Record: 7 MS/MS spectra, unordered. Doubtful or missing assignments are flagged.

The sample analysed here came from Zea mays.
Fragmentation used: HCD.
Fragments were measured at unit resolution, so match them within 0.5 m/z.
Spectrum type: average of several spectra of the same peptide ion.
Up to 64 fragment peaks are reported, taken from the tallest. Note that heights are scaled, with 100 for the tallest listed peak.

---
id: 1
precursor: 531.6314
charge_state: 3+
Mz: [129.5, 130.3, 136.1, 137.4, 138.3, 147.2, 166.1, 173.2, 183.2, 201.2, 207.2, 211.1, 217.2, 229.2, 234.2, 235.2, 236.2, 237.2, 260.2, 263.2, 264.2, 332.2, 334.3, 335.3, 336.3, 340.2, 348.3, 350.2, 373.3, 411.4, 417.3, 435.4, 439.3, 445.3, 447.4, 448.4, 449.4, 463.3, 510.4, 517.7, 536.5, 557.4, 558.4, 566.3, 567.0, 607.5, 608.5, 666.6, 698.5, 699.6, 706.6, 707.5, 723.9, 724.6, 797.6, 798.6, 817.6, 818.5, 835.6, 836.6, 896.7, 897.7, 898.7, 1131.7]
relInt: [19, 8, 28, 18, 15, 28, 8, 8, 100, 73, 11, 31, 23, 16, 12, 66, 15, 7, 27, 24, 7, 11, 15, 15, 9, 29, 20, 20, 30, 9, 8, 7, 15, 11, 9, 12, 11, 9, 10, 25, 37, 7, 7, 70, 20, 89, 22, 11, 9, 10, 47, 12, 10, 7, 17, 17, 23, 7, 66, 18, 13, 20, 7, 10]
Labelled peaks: y1 147.2; y2 234.2; y3 335.3; y6 698.5; y7 797.6; y8 896.7; y9²⁺ 517.7; y10²⁺ 566.3; b2 263.2; b3 350.2; b4 463.3; y2-NH3 217.2; b3-H2O 332.2; b4-H2O 445.3; b8-H2O²⁺ 439.3; a2 235.2; a4 435.4; y4 or b8²⁺ 448.4
Best candidate: FDSLPHVVHILTSK
Assignment confidence: confident
Alternative assignments: -

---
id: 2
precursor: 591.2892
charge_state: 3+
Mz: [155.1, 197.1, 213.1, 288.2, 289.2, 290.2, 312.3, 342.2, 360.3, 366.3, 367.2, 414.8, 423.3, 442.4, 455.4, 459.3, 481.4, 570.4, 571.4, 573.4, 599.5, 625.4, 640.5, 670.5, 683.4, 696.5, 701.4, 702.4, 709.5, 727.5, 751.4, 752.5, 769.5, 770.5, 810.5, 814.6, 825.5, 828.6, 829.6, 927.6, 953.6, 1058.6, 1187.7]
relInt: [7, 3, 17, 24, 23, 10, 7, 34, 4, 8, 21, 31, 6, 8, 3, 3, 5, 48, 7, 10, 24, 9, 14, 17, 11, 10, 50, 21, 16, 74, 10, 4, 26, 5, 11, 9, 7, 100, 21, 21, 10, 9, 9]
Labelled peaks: y5 599.5; y6 670.5; y7 727.5; y8 828.6; y8²⁺ 414.8; y9 927.6; y10 1058.6; y11 1187.7; y15²⁺ 814.6; b8²⁺ 423.3; y3-H2O 367.2; y4-NH3 481.4; y7-H2O 709.5; y8-H2O 810.5; y9-H2O²⁺ 455.4; y8 13C 829.6
Best candidate: GSPDEVEMVTGATIHTK
Assignment confidence: confident
Alternative assignments: -

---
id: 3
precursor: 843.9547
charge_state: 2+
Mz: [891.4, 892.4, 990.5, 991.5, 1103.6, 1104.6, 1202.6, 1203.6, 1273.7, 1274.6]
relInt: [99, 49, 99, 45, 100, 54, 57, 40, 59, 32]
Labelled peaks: y8 891.4; y9 990.5; y10 1103.6; y11 1202.6; y12 1273.7; y8 13C 892.4; y9 13C 991.5; y10 13C 1104.6; y11 13C 1203.6; y12 13C 1274.6
Best candidate: GDQIAVIVGTVTDDKR
Assignment confidence: fairly confident
Alternative assignments: -

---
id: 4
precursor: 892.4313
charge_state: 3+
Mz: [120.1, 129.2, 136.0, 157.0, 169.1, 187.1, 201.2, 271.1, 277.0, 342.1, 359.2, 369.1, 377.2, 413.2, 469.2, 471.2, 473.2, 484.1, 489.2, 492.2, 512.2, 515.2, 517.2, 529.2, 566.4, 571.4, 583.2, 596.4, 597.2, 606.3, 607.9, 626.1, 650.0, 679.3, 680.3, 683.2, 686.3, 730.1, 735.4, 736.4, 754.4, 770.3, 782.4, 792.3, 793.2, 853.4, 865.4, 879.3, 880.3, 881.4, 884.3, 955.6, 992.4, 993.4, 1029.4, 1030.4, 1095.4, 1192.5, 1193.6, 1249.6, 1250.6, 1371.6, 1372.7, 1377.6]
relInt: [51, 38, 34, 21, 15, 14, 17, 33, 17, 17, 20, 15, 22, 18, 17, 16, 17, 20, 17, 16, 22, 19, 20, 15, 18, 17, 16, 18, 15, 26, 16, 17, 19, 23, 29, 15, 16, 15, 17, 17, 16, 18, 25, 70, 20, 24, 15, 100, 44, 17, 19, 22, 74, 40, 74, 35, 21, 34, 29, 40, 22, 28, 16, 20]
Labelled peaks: y3 377.2; y4 492.2; y6 606.3; y7 735.4; y8 792.3; y9 879.3; y10 992.4; y12 1192.5; y13 1249.6; y14 1377.6; b2 157.0; b3 271.1; b3²⁺ 136.0; b7 683.2; b8 782.4; b9 853.4; b14²⁺ 650.0; y3-H2O 359.2; y14-H2O²⁺ 680.3; a11 1029.4; a2 or y1-H2O 129.2; immonium F 120.1; y8 13C 793.2; y9 13C 880.3; y10 13C 993.4; y12 13C 1193.6; y13 13C 1250.6
Best candidate: GVNPDEAVAFGAAVQGSILSGEGGDETK
Assignment confidence: leaning
Alternative assignments: GVNPN(deam)EAVAFGAAVQGSILSGEGGDETK (doubtful)

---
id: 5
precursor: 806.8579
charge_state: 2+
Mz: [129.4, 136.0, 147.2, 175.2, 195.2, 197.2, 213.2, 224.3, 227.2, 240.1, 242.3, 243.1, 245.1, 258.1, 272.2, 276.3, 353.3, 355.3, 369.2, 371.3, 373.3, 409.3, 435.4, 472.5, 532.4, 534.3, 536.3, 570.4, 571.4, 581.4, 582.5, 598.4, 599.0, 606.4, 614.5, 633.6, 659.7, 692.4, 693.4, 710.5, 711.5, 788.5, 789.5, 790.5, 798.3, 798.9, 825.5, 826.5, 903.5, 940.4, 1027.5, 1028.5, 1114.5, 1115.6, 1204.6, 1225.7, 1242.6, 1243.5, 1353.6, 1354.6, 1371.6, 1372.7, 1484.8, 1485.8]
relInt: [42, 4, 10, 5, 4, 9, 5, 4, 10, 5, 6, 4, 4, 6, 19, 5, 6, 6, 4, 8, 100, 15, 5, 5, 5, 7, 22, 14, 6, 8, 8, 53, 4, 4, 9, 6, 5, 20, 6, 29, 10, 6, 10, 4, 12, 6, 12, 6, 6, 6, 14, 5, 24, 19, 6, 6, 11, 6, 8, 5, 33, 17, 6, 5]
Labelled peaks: y1 175.2; y3 409.3; y5 581.4; y6 710.5; y7 825.5; y8 940.4; y9 1027.5; y10 1114.5; y11 1242.6; y12 1371.6; y13 1484.8; b2 242.3; b3 371.3; b7 788.5; b8 903.5; b11 1204.6; y2-NH3 245.1; y6-H2O 692.4; y12-H2O 1353.6; b2-H2O 224.3; b3-H2O 353.3; b10-H2O²⁺ 536.3; p-H2O²⁺ 798.3; y6 13C 711.5; y7 13C 826.5; y9 13C 1028.5; y10 13C 1115.6; y11 13C 1243.5; y12 13C 1372.7; y13 13C 1485.8
Best candidate: KIEQSSDDEGDFSR
Assignment confidence: confident
Alternative assignments: -

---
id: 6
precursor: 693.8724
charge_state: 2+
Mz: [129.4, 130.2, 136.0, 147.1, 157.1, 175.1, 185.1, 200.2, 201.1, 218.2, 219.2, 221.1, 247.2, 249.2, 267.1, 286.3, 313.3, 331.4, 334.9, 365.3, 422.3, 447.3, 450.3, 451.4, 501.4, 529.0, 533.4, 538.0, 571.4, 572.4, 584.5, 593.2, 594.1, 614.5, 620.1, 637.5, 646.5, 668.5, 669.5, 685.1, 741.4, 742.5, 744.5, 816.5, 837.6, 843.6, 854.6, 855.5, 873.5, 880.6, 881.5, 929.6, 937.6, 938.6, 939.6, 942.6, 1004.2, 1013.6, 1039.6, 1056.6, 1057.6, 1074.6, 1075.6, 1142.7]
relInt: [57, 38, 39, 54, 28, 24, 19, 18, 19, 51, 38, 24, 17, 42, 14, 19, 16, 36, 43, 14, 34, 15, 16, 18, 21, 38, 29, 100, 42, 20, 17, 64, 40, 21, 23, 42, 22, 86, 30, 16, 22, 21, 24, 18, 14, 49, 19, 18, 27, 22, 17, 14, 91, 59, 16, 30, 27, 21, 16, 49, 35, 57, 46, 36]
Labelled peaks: y1 147.1; y2 218.2; y3 331.4; y5 533.4; y6 646.5; y8 880.6; y9 937.6; y10 1074.6; y10²⁺ 538.0; y12²⁺ 637.5; b2 185.1; b4 450.3; b7 741.4; b8 854.6; b10 1056.6; y2-H2O 200.2; y2-NH3 201.1; b8-NH3 837.6; b10-NH3 1039.6; a2 157.1; b3 or y3-H2O 313.3; b10²⁺ or y10-H2O²⁺ 529.0; p-H2O²⁺ 685.1; y9 13C 938.6; b10 13C 1057.6; y10 13C 1075.6
Best candidate: IAQHGSFLSDLAK
Assignment confidence: confident
Alternative assignments: -

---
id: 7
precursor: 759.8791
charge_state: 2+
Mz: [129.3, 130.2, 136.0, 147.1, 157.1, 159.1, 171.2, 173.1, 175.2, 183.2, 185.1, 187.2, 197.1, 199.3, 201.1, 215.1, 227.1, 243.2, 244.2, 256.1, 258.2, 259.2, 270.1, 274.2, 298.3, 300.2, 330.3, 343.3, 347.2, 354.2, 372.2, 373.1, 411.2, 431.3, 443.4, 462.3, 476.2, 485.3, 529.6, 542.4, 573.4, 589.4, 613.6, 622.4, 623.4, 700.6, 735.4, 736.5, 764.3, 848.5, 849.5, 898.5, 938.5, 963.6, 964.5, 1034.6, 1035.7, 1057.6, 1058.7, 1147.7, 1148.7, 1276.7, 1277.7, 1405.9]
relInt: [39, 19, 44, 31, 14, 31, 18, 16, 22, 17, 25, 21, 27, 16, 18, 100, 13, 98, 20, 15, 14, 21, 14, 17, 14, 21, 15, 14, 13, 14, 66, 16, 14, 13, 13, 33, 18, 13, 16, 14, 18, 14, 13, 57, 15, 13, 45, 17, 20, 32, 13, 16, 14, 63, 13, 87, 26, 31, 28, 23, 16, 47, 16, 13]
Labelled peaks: y1 147.1; y3 462.3; y4 622.4; y5 735.4; y6 848.5; y7 963.6; y8 1034.6; y9 1147.7; y10 1276.7; y11 1405.9; b2 243.2; b3 372.2; b4 485.3; b9 1057.6; y2-H2O 258.2; y2-NH3 259.2; b3-H2O 354.2; a2 215.1; immonium W 159.1; b3 13C 373.1; y4 13C 623.4; y5 13C 736.5; y6 13C 849.5; y7 13C 964.5; y8 13C 1035.7; y9 13C 1148.7; y10 13C 1277.7
Best candidate: IEEIADLLC(cam)WEK
Assignment confidence: confident
Alternative assignments: -